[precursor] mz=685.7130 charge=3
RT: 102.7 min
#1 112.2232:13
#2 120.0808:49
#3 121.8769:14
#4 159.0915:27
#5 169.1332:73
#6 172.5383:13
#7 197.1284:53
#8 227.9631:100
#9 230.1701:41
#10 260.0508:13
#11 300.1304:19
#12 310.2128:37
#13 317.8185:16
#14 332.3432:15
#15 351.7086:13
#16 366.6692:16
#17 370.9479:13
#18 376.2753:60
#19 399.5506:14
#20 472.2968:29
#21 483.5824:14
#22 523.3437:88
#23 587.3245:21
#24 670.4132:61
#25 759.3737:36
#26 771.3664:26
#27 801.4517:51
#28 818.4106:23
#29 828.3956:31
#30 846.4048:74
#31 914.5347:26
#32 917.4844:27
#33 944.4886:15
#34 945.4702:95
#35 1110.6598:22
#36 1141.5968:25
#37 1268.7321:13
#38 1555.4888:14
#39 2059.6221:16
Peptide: (+229.16)-EIN(+0.98)GDSVPVLMFFK(+229.16)
Estimated confidence: almost certain
Molecular formula: C90[13C]8H153N17[15N]2O26S; Precursor error: +0.4 ppm; Cleavages seen: 10 of 13; Precursor neutral mass: 2054.117 Da
Labelled peaks:
120.0808,immonium F
169.1332,internal-VP-28
197.1284,internal-VP
230.1701,tag ion
310.2128,internal-PVL
376.2753,y1
472.2968,b2
523.3437,y2
587.3245,b3
670.4132,y3
759.3737,b5
801.4517,y4
818.4106,a6
828.3956,b6-18
846.4048,b6
914.5347,y5
917.4844,a7
945.4702,b7
1110.6598,y7
1141.5968,b9

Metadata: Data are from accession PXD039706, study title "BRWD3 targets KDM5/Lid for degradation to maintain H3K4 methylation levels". The biological source of the sample is Drosophila melanogaster. Experimental condition: material: embryos; time: 18-24 h after egg laying; extract: anti-HA immunoprecipitation; mixed conditions: BRWD3-HA IP and Oregon-R control IP, 3 replicates each. The protease here was trypsin. MS instrument: Orbitrap Fusion | fragmentation: HCD.